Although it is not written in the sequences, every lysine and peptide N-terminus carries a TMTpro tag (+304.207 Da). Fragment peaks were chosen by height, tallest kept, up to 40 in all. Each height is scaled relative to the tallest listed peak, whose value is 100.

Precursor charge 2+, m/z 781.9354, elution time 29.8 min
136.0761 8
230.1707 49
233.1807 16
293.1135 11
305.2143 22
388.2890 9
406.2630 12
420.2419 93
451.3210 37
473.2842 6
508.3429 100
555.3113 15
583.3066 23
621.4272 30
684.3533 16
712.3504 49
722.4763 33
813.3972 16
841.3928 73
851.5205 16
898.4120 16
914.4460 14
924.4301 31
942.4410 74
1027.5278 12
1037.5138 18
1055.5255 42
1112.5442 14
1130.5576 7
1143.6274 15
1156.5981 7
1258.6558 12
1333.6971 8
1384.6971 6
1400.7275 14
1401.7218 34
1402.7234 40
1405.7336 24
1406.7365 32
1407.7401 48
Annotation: immonium Y (136.0761), int(YE) (293.1135), whole tag (305.2143), b1 (420.2419), y1 (451.3210), y2 (508.3429), a2 (555.3113), b2 (583.3066), y3 (621.4272), a3 (684.3533), b3 (712.3504), y4 (722.4763), a4 (813.3972), b4 (841.3928), y5 (851.5205), a5 (914.4460), b5-H2O (924.4301), b5 (942.4410), a6 (1027.5278), b6-H2O (1037.5138), b6 (1055.5255), b7 (1112.5442), y7 (1143.6274)
Suggested sequence: DYEETIGK
Match confidence: 99%
Cleavages seen: 7 of 7
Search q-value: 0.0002
Source protein: Alpha-aminoadipic semialdehyde dehydrogenase (Aldh7a1, Q9DBF1)

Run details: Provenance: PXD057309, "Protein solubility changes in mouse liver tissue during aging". Source organism: Mus musculus. Sample conditions: run type: fraction series; material: liver; fraction: 22. The digestion used trypsin. Recorded with HCD fragmentation (instrument: Orbitrap Exploris 480).